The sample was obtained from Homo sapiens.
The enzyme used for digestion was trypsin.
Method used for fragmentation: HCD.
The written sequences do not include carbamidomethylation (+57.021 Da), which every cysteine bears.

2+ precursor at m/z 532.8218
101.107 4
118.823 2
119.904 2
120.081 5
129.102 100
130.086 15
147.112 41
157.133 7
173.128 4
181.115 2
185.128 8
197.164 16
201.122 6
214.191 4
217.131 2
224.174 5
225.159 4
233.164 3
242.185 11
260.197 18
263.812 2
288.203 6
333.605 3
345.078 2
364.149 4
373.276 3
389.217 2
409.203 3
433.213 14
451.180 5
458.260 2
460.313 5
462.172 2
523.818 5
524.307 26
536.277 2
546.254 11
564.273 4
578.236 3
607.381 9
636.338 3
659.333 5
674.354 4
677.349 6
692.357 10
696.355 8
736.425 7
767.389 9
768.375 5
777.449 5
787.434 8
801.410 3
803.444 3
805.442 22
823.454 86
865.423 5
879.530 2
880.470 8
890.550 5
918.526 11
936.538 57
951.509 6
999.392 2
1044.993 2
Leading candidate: KLSEFSLLK
Conf.: 99%
PTMs: none
Molecular formula: C50H85N11O14
Theoretical neutral mass: 1063.6277 Da
Error: +1.2 ppm
From protein: Nesprin-1 (SYNE1, Q8NF91)
Residues: 5123-5131
Residues whose order the peaks leave open: none
Explained peaks:
101.107 → a1
120.081 → immonium F
129.102 → y1-H2O
130.086 → y1-NH3
147.112 → y1
173.128 → int. LS-CO
201.122 → int. LS
214.191 → a2
224.174 → b2-H2O
225.159 → b2-NH3
242.185 → b2
260.197 → y2
364.149 → int. SEF
373.276 → y3
451.180 → int. SEFS
458.260 → b4
460.313 → y4
523.818 → prec-H2O^2+
524.307 → prec-NH3^2+
607.381 → y5
674.354 → b6-H2O
692.357 → b6
736.425 → y6
777.449 → a7
787.434 → b7-H2O
805.442 → b7
823.454 → y7
918.526 → b8
936.538 → y8